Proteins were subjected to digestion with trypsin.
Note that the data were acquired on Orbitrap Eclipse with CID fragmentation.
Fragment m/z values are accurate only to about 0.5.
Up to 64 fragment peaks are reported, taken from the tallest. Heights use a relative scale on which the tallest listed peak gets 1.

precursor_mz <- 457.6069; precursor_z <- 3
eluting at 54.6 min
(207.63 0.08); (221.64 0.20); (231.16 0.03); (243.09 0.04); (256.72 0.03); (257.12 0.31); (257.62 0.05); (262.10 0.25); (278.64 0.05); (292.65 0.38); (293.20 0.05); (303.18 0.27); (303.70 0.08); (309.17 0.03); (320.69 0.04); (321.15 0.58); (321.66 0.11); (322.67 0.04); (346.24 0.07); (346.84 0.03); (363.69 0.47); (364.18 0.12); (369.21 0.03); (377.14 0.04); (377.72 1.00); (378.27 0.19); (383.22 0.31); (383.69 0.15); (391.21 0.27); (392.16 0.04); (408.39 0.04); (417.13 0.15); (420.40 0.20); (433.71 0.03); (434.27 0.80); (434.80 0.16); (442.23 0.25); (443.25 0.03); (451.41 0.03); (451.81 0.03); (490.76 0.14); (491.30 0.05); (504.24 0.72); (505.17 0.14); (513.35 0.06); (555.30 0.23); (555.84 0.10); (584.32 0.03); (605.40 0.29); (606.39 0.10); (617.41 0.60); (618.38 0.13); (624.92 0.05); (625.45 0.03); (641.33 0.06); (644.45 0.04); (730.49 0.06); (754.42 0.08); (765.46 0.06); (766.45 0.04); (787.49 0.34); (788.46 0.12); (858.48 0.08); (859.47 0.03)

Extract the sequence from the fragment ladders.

Precursor (3+) at m/z 457.6069: neutral mass 1369.799 Da.

y ladder from the C-terminus, baseline water + proton = 19.018:
y2 262.10: +243.08 = a gap (could be D + Q, or E + N, or G + W, or R + S, in either order)
y3 391.21: +129.11 = E
y4 504.24: +113.03 = L/I
y5 617.41: +113.17 = L/I
y6 730.49: +113.08 = L/I
y7 787.49: +57.00 = G
y8 858.48: +70.99 = A
What is left from the last y ion to MH+: 512.33 = a gap (could be A + H, after taking off the terminal +304.21, in either order)

From the N-terminus, the b series, with one proton (1.007) as its origin:
b1 442.23: +441.22 = H with the terminal +304.21
b2 513.35: +71.12 = A
b3 584.32: +70.97 = A
b4 641.33: +57.01 = G
b5 754.42: +113.09 = L/I

Putting the steps together: [TMTpro]-HAAGLLLE[243.08]. This is not a full sequence. Each L may be isoleucine.

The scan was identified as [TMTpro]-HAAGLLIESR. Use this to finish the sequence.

SR weighs 243.133, for the gap of 243.08.
Peptide mass: 1369.800 Da (calculated).

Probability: 99%
Ion assignments: b1^2 at 221.64; b2^2 at 257.12; y2 at 262.10; b3^2 at 292.65; y5^2 at 309.17; b4^2 at 321.15; b5^2 at 377.72; y3 at 391.21; y3+i at 392.16; b6^2 at 434.27; b1 at 442.23; b1+i at 443.25; b7^2 at 490.76; y4 at 504.24; y4+i at 505.17; b2 at 513.35; b8^2 at 555.30; b3 at 584.32; y5 at 617.41; y5+i at 618.38; b4 at 641.33; y6 at 730.49; b5 at 754.42; y7 at 787.49; y7+i at 788.46; y8 at 858.48; y8+i at 859.47